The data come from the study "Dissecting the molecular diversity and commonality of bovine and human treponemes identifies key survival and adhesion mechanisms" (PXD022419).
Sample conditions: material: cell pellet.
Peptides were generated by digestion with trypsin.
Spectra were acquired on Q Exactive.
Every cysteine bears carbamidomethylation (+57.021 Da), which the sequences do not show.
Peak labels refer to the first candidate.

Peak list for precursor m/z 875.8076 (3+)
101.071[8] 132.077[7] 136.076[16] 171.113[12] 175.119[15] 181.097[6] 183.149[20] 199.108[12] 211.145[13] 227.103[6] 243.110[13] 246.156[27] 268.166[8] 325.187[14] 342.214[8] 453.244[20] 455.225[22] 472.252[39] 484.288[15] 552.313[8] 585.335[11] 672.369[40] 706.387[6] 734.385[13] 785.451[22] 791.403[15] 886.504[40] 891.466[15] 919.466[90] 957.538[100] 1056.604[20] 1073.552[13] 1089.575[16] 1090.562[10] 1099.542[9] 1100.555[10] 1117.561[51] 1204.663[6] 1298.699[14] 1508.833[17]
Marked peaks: 175.119 (y1 +R), 246.156 (y2 +A), 472.252 (y4 +PE), 585.335 (y5 +I), 672.369 (y6 +S), 785.451 (y7 +I), 886.504 (y8 +T), 957.538 (y9 +A), 1056.604 (y10 +V), 1298.699 (y12 +NQ), 1508.833 (y14 +PL), 484.288 (b4), 734.385 (b6 +SY), 791.403 (b7 +G), 919.466 (b8 +Q), 1117.561 (b10 +PT), 455.225 (y4-NH3), 1099.542 (b10-H2O), 706.387 (a6), 891.466 (a8), 1089.575 (a10), 171.113 (internal-VA), 181.097 (internal-PT-H2O), 183.149 (internal-PL-CO), 199.108 (internal-PT), 211.145 (internal-PL), 227.103 (internal-PE), 243.110 (internal-NQ), 325.187 (internal-PLN), 453.244 (internal-PLNQ), 552.313 (internal-PLNQV), 101.071 (imm. Q), 136.076 (imm. Y)
Putative peptide: IRVDSYGQPTPLNQVATISIPEAR [99%]
Modified residues: none; Molecular formula: C115H189N33O37; Calculated monoisotopic mass: 2624.3922 Da; Precursor error: +3.3 ppm; Share of listed intensity explained: 92%